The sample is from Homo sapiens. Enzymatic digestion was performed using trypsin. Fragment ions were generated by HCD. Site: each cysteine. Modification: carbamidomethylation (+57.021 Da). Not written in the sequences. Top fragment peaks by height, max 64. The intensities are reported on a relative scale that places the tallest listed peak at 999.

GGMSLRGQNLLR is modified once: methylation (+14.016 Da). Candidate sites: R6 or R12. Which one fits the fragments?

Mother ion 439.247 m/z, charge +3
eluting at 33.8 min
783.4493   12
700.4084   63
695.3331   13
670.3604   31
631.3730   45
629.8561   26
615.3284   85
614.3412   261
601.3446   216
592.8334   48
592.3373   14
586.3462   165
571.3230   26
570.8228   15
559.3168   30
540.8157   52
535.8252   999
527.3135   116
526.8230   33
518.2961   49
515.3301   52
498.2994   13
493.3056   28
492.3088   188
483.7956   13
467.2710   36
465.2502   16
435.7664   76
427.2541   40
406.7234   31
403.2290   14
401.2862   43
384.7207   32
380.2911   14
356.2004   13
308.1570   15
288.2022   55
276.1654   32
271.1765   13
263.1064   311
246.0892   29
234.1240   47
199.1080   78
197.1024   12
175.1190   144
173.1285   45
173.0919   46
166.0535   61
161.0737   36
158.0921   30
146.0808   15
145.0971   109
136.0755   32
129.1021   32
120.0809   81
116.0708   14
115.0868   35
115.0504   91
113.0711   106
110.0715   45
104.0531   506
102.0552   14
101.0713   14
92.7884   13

The modified residue is R6: GGMSLR(+14.02)GQNLLR. The assignment to R6 agrees with y1 at 175.1190, y2 at 288.2022 and y6 at 700.4084, while the assignment to R12 does not.

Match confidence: 0.99
Interpreted peaks: {"101.0713": "imm. Q", "104.0531": "imm. M", "115.0504": "b2", "158.0921": "y1-NH3", "175.1190": "y1", "246.0892": "b3", "271.1765": "y2-NH3", "288.2022": "y2", "401.2862": "y3", "427.2541": "y7-NH3 2+", "435.7664": "y7 2+", "483.7956": "y8-NH3 2+", "492.3088": "y8 2+", "498.2994": "y4-NH3", "515.3301": "y4", "526.8230": "y9-H2O 2+", "527.3135": "y9-NH3 2+", "535.8252": "y9 2+", "592.3373": "y10-H2O 2+", "592.8334": "y10-NH3 2+", "601.3446": "y10 2+", "629.8561": "y11 2+", "700.4084": "y6"}